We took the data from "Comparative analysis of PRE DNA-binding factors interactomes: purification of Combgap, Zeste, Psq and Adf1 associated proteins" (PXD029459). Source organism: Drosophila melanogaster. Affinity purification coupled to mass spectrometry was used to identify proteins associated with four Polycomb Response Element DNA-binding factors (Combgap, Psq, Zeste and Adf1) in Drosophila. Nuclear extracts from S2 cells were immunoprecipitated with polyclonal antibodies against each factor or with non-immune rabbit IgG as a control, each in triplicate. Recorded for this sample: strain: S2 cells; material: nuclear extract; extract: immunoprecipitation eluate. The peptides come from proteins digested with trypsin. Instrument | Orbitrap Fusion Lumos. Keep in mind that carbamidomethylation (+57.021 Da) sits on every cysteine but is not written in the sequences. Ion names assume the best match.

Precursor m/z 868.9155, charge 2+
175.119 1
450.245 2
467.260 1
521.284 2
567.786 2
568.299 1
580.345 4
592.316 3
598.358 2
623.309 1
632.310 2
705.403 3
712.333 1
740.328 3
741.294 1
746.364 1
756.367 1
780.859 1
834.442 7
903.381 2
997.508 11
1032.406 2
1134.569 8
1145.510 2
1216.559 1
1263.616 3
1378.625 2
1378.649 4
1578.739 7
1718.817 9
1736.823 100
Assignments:
175.119,y1+
450.245,y3+
521.284,y4+
567.786,y9++
592.316,y5+
623.309,y10-H2O++
632.310,y10++
705.403,y6+
740.328,b7+
746.364,y12++
834.442,y7+
903.381,b8+
997.508,y8+
1032.406,b9+
1134.569,y9+
1145.510,b10+
1216.559,b11+
1263.616,y10+
1378.649,y11+
1578.739,y13+
1736.823,prec+
Rank 1: SASLDEHYELAAFQR
Match confidence: 99%
Theoretical neutral mass: 1735.8166 Da; Explained intensity: 87%; Cleavages seen: 12 of 14; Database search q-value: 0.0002; Organism: Drosophila melanogaster; Precursor neutral mass: 1735.816 Da; Order not fixed by the main ion series: S1-A2, F13-Q14